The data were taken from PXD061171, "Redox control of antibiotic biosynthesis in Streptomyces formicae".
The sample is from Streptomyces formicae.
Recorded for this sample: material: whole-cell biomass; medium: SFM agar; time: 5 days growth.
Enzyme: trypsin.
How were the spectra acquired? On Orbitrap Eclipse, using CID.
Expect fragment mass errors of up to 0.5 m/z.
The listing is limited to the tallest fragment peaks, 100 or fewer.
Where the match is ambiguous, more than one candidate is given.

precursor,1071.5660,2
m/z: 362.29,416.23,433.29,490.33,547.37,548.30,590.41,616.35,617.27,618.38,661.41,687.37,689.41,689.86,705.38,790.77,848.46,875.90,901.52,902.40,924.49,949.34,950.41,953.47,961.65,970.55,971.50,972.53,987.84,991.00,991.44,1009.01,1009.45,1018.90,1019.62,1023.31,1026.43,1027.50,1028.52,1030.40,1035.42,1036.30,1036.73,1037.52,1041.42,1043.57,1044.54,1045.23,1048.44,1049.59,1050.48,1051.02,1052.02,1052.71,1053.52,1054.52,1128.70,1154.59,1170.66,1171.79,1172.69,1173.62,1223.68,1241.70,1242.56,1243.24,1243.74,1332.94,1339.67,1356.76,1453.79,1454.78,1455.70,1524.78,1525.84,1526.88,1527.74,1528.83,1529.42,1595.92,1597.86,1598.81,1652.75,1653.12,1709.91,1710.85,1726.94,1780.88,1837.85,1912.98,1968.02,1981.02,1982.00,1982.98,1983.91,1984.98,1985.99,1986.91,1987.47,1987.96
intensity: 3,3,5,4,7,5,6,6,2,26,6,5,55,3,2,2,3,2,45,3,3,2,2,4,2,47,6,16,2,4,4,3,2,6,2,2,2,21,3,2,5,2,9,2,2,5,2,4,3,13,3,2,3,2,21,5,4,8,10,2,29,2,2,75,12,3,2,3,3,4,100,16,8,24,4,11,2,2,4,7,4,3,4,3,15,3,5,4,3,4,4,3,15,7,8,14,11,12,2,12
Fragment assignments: 362.29 = b1, 433.29 = b2, 490.33 = b3, 547.37 = b4, 590.41 = a5, 616.35 = y5, 617.27 = y5 13C, 618.38 = b5, 661.41 = a6, 687.37 = y6, 689.41 = b6, 901.52 = b8, 902.40 = b8 13C, 953.47 = y8-NH3, 970.55 = y8, 971.50 = y8 13C, 972.53 = b9, 1043.57 = a10, 1053.52 = b10-H2O or y9-H2O, 1154.59 = b11-H2O, 1170.66 = y10, 1171.79 = y10 13C, 1172.69 = b11, 1173.62 = b11 13C, 1223.68 = y11-H2O, 1241.70 = y11, 1242.56 = y11 13C, 1339.67 = y12-NH3, 1356.76 = y12, 1453.79 = y13, 1454.78 = y13 13C, 1524.78 = y14, 1525.84 = y14 13C, 1526.88 = b14, 1527.74 = b14 13C, 1595.92 = y15, 1597.86 = b15, 1598.81 = b15 13C, 1709.91 = y17, 1710.85 = y17 13C, 1726.94 = b16, 1780.88 = y18, 1837.85 = b17-NH3, 1968.02 = b18
Sequence: [+304.2071]-GAGGAAPDAVTPWAAEQLR (0.99)
Modified residues: a TMTpro tag on the N-terminus; Calculated monoisotopic mass: 2141.1190 Da; Mass error: -0.7 ppm; Explained intensity: 71%; Bond coverage: 15 of 18; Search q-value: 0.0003; Taxon: Streptomyces formicae; Residues whose order the peaks leave open: V10-T11, P12-W13, Q17-L18